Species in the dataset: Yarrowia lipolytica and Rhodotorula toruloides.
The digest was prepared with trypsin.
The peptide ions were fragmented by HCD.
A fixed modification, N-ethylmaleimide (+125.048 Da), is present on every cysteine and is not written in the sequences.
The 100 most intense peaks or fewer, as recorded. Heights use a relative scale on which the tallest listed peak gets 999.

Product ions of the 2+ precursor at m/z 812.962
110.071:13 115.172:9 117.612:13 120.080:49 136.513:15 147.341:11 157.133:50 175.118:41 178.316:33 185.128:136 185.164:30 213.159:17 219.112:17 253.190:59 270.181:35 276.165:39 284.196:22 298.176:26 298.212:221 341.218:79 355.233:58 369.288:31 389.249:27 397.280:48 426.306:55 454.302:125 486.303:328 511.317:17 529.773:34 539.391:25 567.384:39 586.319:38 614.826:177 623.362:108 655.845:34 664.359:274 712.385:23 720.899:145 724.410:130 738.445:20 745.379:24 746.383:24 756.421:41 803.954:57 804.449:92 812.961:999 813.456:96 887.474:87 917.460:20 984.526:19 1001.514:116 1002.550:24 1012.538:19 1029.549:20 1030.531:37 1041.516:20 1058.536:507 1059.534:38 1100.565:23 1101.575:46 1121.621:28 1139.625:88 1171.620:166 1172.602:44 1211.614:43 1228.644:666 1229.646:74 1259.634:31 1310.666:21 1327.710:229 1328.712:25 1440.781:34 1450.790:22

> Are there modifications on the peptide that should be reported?
Nope.

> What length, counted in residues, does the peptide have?
It has 15 residues.

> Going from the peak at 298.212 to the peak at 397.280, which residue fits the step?
The residue matching the gap of 99.068 is valine (V), residue mass 99.068.

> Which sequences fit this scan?
LAIVGLGNYTHPLTR (prob. 99%)

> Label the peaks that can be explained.
| m/z | ion |
|---|---|
| 110.071 | imm(H) |
| 157.133 | a2 |
| 175.118 | y1 |
| 185.128 | b2 |
| 185.164 | int. IV-CO |
| 213.159 | int. IV |
| 270.181 | int. IVG |
| 276.165 | y2 |
| 284.196 | int. AIV |
| 298.212 | b3 |
| 341.218 | int. AIVG |
| 369.288 | a4 |
| 389.249 | y3 |
| 397.280 | b4 |
| 426.306 | a5 |
| 454.302 | b5 |
| 486.303 | y4 |
| 529.773 | y9++ |
| 539.391 | a6 |
| 567.384 | b6 |
| 586.319 | y10++ |
| 614.826 | y11++ |
| 623.362 | y5 |
| 655.845 | y12-NH3++ |
| 664.359 | y12++ |
| 712.385 | y13-NH3++ |
| 720.899 | y13++ |
| 724.410 | y6 |
| 738.445 | b8 |
| 756.421 | y14++ |
| 803.954 | precursor-H2O++ |
| 804.449 | precursor-NH3++ |
| 812.961 | precursor++ |
| 813.456 | precursor++ 13C |
| 887.474 | y7 |
| 1001.514 | y8 |
| 1002.550 | b10 |
| 1041.516 | y9-NH3 |
| 1058.536 | y9 |
| 1059.534 | y9 13C |
| 1121.621 | b11-H2O |
| 1139.625 | b11 |
| 1171.620 | y10 |
| 1211.614 | y11-NH3 |
| 1228.644 | y11 |
| 1229.646 | y11 13C |
| 1327.710 | y12 |
| 1328.712 | y12 13C |
| 1440.781 | y13 |
| 1450.790 | b14 |

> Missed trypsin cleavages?
Missed cleavages: none.

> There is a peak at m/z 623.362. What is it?
The ion observed at m/z 623.362 is y5. It represents the last 5 residues (HPLTR), charge 1+.